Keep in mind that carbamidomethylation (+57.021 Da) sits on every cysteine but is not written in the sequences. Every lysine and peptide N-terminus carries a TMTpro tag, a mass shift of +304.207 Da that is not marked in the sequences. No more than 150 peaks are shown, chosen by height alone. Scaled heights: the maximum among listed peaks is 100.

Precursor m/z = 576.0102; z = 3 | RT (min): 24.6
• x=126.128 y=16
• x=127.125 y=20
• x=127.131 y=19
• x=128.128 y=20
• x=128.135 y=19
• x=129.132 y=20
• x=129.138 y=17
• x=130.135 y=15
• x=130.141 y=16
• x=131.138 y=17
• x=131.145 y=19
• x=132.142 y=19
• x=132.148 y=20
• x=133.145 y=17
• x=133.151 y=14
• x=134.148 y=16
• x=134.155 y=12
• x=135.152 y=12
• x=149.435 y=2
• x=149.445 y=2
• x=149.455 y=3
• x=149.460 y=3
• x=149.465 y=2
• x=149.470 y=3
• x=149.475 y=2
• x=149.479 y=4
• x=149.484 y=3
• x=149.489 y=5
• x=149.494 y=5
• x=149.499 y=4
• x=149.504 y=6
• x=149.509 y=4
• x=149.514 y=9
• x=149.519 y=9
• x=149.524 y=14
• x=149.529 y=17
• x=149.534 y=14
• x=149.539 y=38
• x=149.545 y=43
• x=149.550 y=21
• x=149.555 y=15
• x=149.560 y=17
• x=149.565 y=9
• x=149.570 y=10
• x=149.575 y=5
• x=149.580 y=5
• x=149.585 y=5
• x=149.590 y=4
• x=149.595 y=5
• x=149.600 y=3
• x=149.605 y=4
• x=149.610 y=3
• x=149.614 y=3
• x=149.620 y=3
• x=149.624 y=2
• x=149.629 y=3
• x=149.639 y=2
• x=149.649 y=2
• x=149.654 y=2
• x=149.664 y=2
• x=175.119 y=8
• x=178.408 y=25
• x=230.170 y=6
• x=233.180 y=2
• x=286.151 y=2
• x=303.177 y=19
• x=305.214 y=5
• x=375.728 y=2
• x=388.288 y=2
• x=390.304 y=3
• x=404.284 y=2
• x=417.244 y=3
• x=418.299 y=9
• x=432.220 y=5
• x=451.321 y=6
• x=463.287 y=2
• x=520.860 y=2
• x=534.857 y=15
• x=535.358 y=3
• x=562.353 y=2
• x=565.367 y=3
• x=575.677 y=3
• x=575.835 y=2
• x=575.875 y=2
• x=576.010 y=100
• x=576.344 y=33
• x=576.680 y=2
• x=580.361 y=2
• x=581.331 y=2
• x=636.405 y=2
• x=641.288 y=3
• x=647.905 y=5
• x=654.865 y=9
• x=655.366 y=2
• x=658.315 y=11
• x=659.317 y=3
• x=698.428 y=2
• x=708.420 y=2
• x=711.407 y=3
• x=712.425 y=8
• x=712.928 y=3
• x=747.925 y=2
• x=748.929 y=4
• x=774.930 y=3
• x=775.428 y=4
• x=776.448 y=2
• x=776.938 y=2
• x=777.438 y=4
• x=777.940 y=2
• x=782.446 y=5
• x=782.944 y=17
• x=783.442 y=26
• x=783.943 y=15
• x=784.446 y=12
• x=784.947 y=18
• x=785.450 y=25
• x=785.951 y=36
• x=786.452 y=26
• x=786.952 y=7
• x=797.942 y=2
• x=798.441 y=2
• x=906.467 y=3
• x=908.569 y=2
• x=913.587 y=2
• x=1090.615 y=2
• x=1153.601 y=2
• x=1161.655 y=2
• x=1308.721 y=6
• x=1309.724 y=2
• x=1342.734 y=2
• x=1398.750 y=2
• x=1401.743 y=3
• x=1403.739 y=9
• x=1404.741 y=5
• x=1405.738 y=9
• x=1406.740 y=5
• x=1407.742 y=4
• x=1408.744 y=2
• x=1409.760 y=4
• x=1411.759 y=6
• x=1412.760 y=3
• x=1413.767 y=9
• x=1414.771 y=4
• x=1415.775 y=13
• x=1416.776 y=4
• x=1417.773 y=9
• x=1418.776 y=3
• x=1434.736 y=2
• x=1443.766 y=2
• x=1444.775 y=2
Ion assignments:
mz,ion
126.128,tag reporter
127.125,tag reporter
127.131,tag reporter
128.128,tag reporter
128.135,tag reporter
129.132,tag reporter
129.138,tag reporter
130.135,tag reporter
130.141,tag reporter
131.138,tag reporter
131.145,tag reporter
132.142,tag reporter
132.148,tag reporter
133.145,tag reporter
133.151,tag reporter
134.148,tag reporter
134.155,tag reporter
135.152,tag reporter
175.119,y_1+
286.151,y_2-NH3+
303.177,y_2+
305.214,tag ion
390.304,a_1+
418.299,b_1+
432.220,y_3+
534.857,b_4++
535.358,b_4++ isotope
565.367,b_2+
576.010,p+++
576.344,p+++ isotope
576.680,p+++ 2nd isotope
581.331,y_7++
636.405,b_3+
641.288,y_5-NH3+
647.905,b_6++
654.865,y_8++
655.366,y_8++ isotope
658.315,y_5+
659.317,y_5+ isotope
712.425,b_7++
712.928,b_7++ isotope
776.448,b_8++
1090.615,y_6+
1161.655,y_7+
1308.721,y_8+
1309.724,y_8+ isotope
Candidates, best first: {"IFAKPEEQR": "confident, 99%"}
Formula: C66[13C]14H130N16[15N]4O21; Calculated monoisotopic mass: 1725.0070 Da; Precursor mass error: +1.0 ppm; Bonds covered: 7 of 8; Residues the ladder does not order: P5-E6

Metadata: The sample originates from Homo sapiens. The peptides result from digestion with trypsin. The peptide ions were fragmented by HCD; the mass spectrometer was Orbitrap Fusion Lumos.